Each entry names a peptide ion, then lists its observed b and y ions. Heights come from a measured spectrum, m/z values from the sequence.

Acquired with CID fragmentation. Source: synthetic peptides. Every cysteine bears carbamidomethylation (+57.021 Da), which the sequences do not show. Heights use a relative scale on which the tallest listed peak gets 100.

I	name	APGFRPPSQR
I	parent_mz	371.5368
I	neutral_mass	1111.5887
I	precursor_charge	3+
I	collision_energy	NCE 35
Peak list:
m/z 169.097 I 7 [b2]
m/z 175.119 I 1 [y1]
m/z 226.119 I 1 [b3]
m/z 244.135 I 1 [y4++]
m/z 265.148 I 1 [b5++]
m/z 292.661 I 1 [y5++]
m/z 313.674 I 1 [b6++]
m/z 362.200 I 7 [b7++]
m/z 390.210 I 1 [y3]
m/z 444.246 I 5 [y7++]
m/z 469.746 I 1 [b9++]
m/z 472.757 I 100 [y8++]
m/z 487.262 I 1 [y4]
m/z 521.283 I 17 [y9++]
m/z 529.288 I 1 [b5]
m/z 584.315 I 1 [y5]
m/z 626.341 I 1 [b6]
m/z 810.426 I 1 [b8]

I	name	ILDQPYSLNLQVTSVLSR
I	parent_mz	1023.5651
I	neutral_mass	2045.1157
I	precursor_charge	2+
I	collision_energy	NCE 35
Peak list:
m/z 342.202 I 3 [b3]
m/z 375.235 I 14 [y3]
m/z 470.261 I 15 [b4]
m/z 474.303 I 7 [y4]
m/z 561.336 I 22 [y5]
m/z 567.314 I 2 [b5]
m/z 615.364 I 1 [y11++]
m/z 662.383 I 56 [y6]
m/z 730.377 I 7 [b6]
m/z 740.412 I 9 [y13++]
m/z 761.452 I 39 [y7]
m/z 788.938 I 68 [y14++]
m/z 817.409 I 8 [b7]
m/z 852.968 I 20 [y15++]
m/z 889.510 I 48 [y8]
m/z 910.481 I 15 [y16++]
m/z 930.493 I 18 [b8]
m/z 967.023 I 4 [y17++]
m/z 1002.594 I 29 [y9]
m/z 1044.536 I 6 [b9]
m/z 1116.637 I 73 [y10]
m/z 1157.620 I 22 [b10]
m/z 1229.721 I 31 [y11]
m/z 1285.679 I 10 [b11]
m/z 1316.753 I 40 [y12]
m/z 1384.747 I 16 [b12]
m/z 1479.817 I 57 [y13]
m/z 1485.795 I 5 [b13]
m/z 1572.827 I 2 [b14]
m/z 1576.869 I 100 [y14]
m/z 1671.895 I 6 [b15]
m/z 1704.928 I 1 [y15]
m/z 1784.979 I 4 [b16]
m/z 1819.955 I 2 [y16]
m/z 1872.011 I 2 [b17]

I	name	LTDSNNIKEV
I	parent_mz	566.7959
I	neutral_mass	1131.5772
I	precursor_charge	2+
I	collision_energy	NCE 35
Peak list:
m/z 215.139 I 16 [b2]
m/z 247.129 I 9 [y2]
m/z 301.679 I 1 [y5++]
m/z 330.166 I 4 [b3]
m/z 375.224 I 100 [y3]
m/z 402.217 I 2 [y7++]
m/z 417.198 I 4 [b4]
m/z 443.735 I 4 [b8++]
m/z 459.730 I 5 [y8++]
m/z 488.308 I 16 [y4]
m/z 508.256 I 56 [b9++]
m/z 510.254 I 15 [y9++]
m/z 531.241 I 10 [b5]
m/z 602.351 I 10 [y5]
m/z 645.284 I 7 [b6]
m/z 716.394 I 7 [y6]
m/z 758.368 I 46 [b7]
m/z 803.426 I 17 [y7]
m/z 886.463 I 35 [b8]
m/z 918.453 I 66 [y8]
m/z 1015.505 I 11 [b9]
m/z 1019.500 I 8 [y9]

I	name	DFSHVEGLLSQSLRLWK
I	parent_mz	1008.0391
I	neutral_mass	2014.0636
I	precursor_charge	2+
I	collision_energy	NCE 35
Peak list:
m/z 333.192 I 2 [y2]
m/z 350.135 I 1 [b3]
m/z 443.209 I 4 [b8++]
m/z 446.276 I 5 [y3]
m/z 487.194 I 7 [b4]
m/z 509.296 I 1 [y8++]
m/z 543.267 I 2 [b10++]
m/z 586.262 I 11 [b5]
m/z 602.377 I 6 [y4]
m/z 607.296 I 5 [b11++]
m/z 622.380 I 3 [y10++]
m/z 707.354 I 4 [b13++]
m/z 715.305 I 15 [b6]
m/z 715.412 I 15 [y12++]
m/z 715.461 I 15 [y5]
m/z 764.946 I 18 [y13++]
m/z 772.326 I 15 [b7]
m/z 785.405 I 20 [b14++]
m/z 802.493 I 15 [y6]
m/z 833.475 I 16 [y14++]
m/z 841.947 I 20 [b15++]
m/z 885.410 I 15 [b8]
m/z 930.552 I 15 [y7]
m/z 934.986 I 19 [b16++]
m/z 950.526 I 79 [y16++]
m/z 998.494 I 100 [b9]
m/z 1017.584 I 23 [y8]
m/z 1085.526 I 4 [b10]
m/z 1130.668 I 18 [y9]
m/z 1213.585 I 3 [b11]
m/z 1243.752 I 11 [y10]
m/z 1300.617 I 33 [b12]
m/z 1300.774 I 33 [y11]
m/z 1413.701 I 5 [b13]
m/z 1429.816 I 28 [y12]
m/z 1528.885 I 14 [y13]
m/z 1569.802 I 5 [b14]
m/z 1665.943 I 2 [y14]
m/z 1682.886 I 5 [b15]
m/z 1752.976 I 1 [y15]
m/z 1868.965 I 2 [b16]

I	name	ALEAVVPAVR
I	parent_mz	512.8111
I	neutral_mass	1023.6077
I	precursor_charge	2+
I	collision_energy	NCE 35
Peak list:
m/z 175.119 I 2 [y1]
m/z 185.128 I 13 [b2]
m/z 271.176 I 1 [y5++]
m/z 274.187 I 1 [y2]
m/z 314.171 I 12 [b3]
m/z 320.711 I 1 [y6++]
m/z 345.224 I 1 [y3]
m/z 356.229 I 1 [y7++]
m/z 385.208 I 26 [b4]
m/z 420.751 I 30 [y8++]
m/z 442.277 I 96 [y4]
m/z 477.293 I 1 [y9++]
m/z 484.277 I 75 [b5]
m/z 541.346 I 100 [y5]
m/z 583.345 I 63 [b6]
m/z 640.414 I 47 [y6]
m/z 680.398 I 1 [b7]
m/z 711.451 I 34 [y7]
m/z 751.435 I 1 [b8]
m/z 840.494 I 18 [y8]
m/z 850.503 I 4 [b9]
m/z 953.578 I 1 [y9]

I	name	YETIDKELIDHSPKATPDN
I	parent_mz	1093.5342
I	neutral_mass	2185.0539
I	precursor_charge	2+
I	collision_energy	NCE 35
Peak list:
m/z 345.140 I 5 [y3]
m/z 394.161 I 2 [b3]
m/z 446.188 I 4 [y4]
m/z 507.245 I 1 [b4]
m/z 517.225 I 1 [y5]
m/z 541.249 I 1 [y10++]
m/z 553.292 I 1 [b9++]
m/z 622.272 I 8 [b5]
m/z 645.320 I 3 [y6]
m/z 654.333 I 1 [y12++]
m/z 679.335 I 1 [b11++]
m/z 722.851 I 1 [b12++]
m/z 742.373 I 16 [y7]
m/z 750.367 I 4 [b6]
m/z 771.378 I 1 [b13++]
m/z 782.902 I 8 [y14++]
m/z 829.405 I 13 [y8]
m/z 835.425 I 8 [b14++]
m/z 840.415 I 2 [y15++]
m/z 870.944 I 5 [b15++]
m/z 879.409 I 10 [b7]
m/z 896.957 I 2 [y16++]
m/z 921.468 I 44 [b16++]
m/z 947.481 I 10 [y17++]
m/z 966.464 I 45 [y9]
m/z 969.994 I 3 [b17++]
m/z 992.494 I 12 [b8]
m/z 1012.003 I 1 [y18++]
m/z 1027.507 I 100 [b18++]
m/z 1081.491 I 6 [y10]
m/z 1105.578 I 13 [b9]
m/z 1194.575 I 6 [y11]
m/z 1220.604 I 53 [b10]
m/z 1307.659 I 6 [y12]
m/z 1357.663 I 23 [b11]
m/z 1436.702 I 6 [y13]
m/z 1444.695 I 26 [b12]
m/z 1541.748 I 2 [b13]
m/z 1564.797 I 5 [y14]
m/z 1669.843 I 5 [b14]
m/z 1679.823 I 1 [y15]
m/z 1740.880 I 3 [b15]
m/z 1792.908 I 1 [y16]
m/z 1841.928 I 6 [b16]
m/z 1893.955 I 1 [y17]

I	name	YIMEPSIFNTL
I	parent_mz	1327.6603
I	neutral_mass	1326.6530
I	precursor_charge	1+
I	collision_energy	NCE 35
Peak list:
m/z 408.195 I 1 [b3]
m/z 494.261 I 3 [y4]
m/z 537.238 I 5 [b4]
m/z 607.345 I 1 [y5]
m/z 634.291 I 2 [b5]
m/z 694.377 I 1 [y6]
m/z 721.323 I 7 [b6]
m/z 791.430 I 100 [y7]
m/z 834.407 I 33 [b7]
m/z 920.472 I 19 [y8]
m/z 981.475 I 25 [b8]
m/z 1051.513 I 20 [y9]
m/z 1095.518 I 21 [b9]
m/z 1196.566 I 40 [b10]

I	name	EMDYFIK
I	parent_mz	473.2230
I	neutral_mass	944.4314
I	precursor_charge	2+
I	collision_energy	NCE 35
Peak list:
m/z 147.113 I 10 [y1]
m/z 260.197 I 43 [y2]
m/z 261.090 I 20 [b2]
m/z 285.668 I 1 [y4++]
m/z 343.181 I 3 [y5++]
m/z 376.117 I 1 [b3]
m/z 407.265 I 100 [y3]
m/z 539.181 I 1 [b4]
m/z 570.329 I 14 [y4]
m/z 685.356 I 26 [y5]
m/z 686.249 I 10 [b5]
m/z 799.333 I 1 [b6]
m/z 816.396 I 1 [y6]

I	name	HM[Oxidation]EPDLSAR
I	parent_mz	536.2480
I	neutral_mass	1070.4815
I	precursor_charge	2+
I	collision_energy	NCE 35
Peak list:
m/z 175.119 I 5 [y1]
m/z 246.156 I 2 [y2]
m/z 281.153 I 3 [y5++]
m/z 285.102 I 34 [b2]
m/z 313.616 I 1 [b5++]
m/z 329.680 I 3 [y6++]
m/z 333.188 I 8 [y3]
m/z 370.158 I 1 [b6++]
m/z 394.201 I 1 [y7++]
m/z 413.674 I 3 [b7++]
m/z 414.144 I 17 [b3]
m/z 446.272 I 100 [y4]
m/z 449.192 I 2 [b8++]
m/z 467.719 I 30 [y8++]
m/z 511.197 I 1 [b4]
m/z 561.299 I 2 [y5]
m/z 626.224 I 54 [b5]
m/z 658.352 I 92 [y6]
m/z 739.308 I 4 [b6]
m/z 787.394 I 99 [y7]
m/z 826.340 I 3 [b7]
m/z 897.377 I 5 [b8]
m/z 934.430 I 55 [y8]

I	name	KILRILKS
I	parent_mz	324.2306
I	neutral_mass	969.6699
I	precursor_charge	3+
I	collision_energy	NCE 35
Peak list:
m/z 106.050 I 3 [y1]
m/z 174.118 I 1 [y3++]
m/z 178.139 I 1 [b3++]
m/z 230.660 I 1 [y4++]
m/z 234.145 I 1 [y2]
m/z 242.186 I 1 [b2]
m/z 256.189 I 1 [b4++]
m/z 308.711 I 1 [y5++]
m/z 312.731 I 100 [b5++]
m/z 355.270 I 1 [b3]
m/z 365.253 I 34 [y6++]
m/z 369.273 I 12 [b6++]
m/z 421.795 I 92 [y7++]
m/z 460.313 I 1 [y4]
m/z 511.371 I 2 [b4]
m/z 616.414 I 1 [y5]
m/z 624.456 I 4 [b5]
m/z 729.498 I 1 [y6]
m/z 737.540 I 1 [b6]

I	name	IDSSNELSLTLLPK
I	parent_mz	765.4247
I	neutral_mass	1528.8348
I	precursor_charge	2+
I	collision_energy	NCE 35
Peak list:
m/z 229.118 I 5 [b2]
m/z 244.166 I 58 [y2]
m/z 316.150 I 7 [b3]
m/z 357.250 I 50 [y3]
m/z 386.252 I 3 [y7++]
m/z 403.182 I 2 [b4]
m/z 470.334 I 22 [y4]
m/z 507.316 I 4 [y9++]
m/z 517.225 I 9 [b5]
m/z 564.337 I 4 [y10++]
m/z 571.381 I 77 [y5]
m/z 646.268 I 24 [b6]
m/z 651.369 I 28 [y12++]
m/z 684.465 I 41 [y6]
m/z 708.883 I 12 [y13++]
m/z 759.352 I 3 [b7]
m/z 771.497 I 82 [y7]
m/z 846.384 I 13 [b8]
m/z 884.582 I 100 [y8]
m/z 959.468 I 21 [b9]
m/z 1013.624 I 37 [y9]
m/z 1060.516 I 13 [b10]
m/z 1127.667 I 33 [y10]
m/z 1173.600 I 35 [b11]
m/z 1214.699 I 16 [y11]
m/z 1286.684 I 67 [b12]
m/z 1301.731 I 30 [y12]
m/z 1383.737 I 5 [b13]
m/z 1416.758 I 7 [y13]